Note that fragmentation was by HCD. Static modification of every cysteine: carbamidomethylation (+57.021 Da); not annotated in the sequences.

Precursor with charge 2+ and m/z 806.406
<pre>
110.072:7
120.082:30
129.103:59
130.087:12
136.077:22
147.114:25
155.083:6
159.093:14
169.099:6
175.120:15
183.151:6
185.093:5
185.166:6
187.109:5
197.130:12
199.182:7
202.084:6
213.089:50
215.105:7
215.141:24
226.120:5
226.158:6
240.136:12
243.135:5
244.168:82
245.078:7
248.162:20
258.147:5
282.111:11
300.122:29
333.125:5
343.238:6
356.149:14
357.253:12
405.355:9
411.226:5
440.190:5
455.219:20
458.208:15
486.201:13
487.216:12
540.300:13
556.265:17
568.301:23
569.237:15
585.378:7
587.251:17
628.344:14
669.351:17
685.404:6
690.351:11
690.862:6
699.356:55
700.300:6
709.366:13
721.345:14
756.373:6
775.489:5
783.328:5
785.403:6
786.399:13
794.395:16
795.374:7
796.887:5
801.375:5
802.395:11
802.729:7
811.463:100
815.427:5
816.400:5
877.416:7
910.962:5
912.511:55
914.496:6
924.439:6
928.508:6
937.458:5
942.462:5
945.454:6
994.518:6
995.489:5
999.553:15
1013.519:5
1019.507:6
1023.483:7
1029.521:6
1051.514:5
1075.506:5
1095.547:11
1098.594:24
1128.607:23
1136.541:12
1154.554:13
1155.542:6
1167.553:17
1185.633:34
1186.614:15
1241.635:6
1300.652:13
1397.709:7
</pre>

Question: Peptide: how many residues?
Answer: It has 14 residues.

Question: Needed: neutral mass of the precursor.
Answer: 1610.797 Da, calculated as (m/z − 1.00728) × 2.

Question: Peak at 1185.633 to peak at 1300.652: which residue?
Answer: A residue mass of 115.027, that of aspartate (D), matches the observed gap of 115.019.

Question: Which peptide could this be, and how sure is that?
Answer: VDPDSWTPEEVIPK
How sure: 99%

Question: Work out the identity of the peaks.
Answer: 147.114 y1 | 244.168 y2 | 357.253 y3 | 811.463 y7 | 912.511 y8 | 1098.594 y9 | 1185.633 y10 | 1300.652 y11 | 1397.709 y12 | 699.356 y12^2+ | 215.105 b2 | 700.300 b6 | 129.103 y1-H2O | 130.087 y1-NH3 | 226.158 y2-H2O | 690.351 y12-H2O^2+ | 187.109 a2 | 282.111 int. PDS-H2O | 300.122 int. PDS | 356.149 int. PEE | 455.219 int. PEEV | 486.201 int. PDSW | 568.301 int. PEEVI | 587.251 int. PDSWT | 159.093 immonium W

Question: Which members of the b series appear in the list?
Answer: b2 and b6.

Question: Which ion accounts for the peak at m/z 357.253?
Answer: mz=357.253; ion=y3; description=the last 3 residues (IPK), charge 1+

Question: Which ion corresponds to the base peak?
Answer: What appears at m/z 811.463 is y7, namely the last 7 residues (PEEVIPK), charge 1+.

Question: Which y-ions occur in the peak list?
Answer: y1, y2, y3, y7, y8, y9, y10, y11 and y12.